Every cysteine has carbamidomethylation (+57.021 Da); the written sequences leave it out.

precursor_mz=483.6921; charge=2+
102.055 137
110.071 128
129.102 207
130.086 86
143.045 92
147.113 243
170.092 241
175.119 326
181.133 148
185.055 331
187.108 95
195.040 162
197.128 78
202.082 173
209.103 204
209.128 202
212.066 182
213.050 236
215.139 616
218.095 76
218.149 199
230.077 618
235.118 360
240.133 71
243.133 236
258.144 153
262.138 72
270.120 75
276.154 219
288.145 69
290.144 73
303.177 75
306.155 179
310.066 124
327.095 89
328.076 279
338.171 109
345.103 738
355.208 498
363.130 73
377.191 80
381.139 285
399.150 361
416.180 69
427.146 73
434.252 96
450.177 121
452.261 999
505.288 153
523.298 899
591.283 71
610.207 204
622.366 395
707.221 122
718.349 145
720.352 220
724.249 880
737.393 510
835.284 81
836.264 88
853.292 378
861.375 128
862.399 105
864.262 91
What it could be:
- LENCCDR [secure]
Mods: only the fixed ones
Calculated monoisotopic mass: 965.3695 Da
Matched intensity: 23%
Order not shown by the fragments: none
Explained peaks: 102.06 immonium E, 175.12 y1+, 215.14 a2+, 243.13 b2+, 290.14 y2+, 427.15 y6++, 450.18 y3+, 610.21 y4+, 707.22 y5-NH3+, 724.25 y5+, 835.28 y6-H2O+, 836.26 y6-NH3+, 853.29 y6+
Probably mixed in: DNDVAPHAK (2+, m/z 483.74): 147.11 y1+, 218.15 y2+, 230.08 b2+, 345.10 b3+, 355.21 y3+, 452.26 y4+, 523.30 y5+, 622.37 y6+, 737.39 y7+

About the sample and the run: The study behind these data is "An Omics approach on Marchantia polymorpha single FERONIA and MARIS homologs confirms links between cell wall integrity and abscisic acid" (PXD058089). The sample was prepared from Marchantia polymorpha. The sample: run type: fraction series; material: thallus with rhizoids; pooled conditions: Tak-1, Tak-2, Mpfer-1, Mpmri-1; extract: strong cation exchange fractionation; fraction: SCX fraction 5. The protease used was trypsin. Which instrument and fragmentation? Q Exactive Plus and HCD.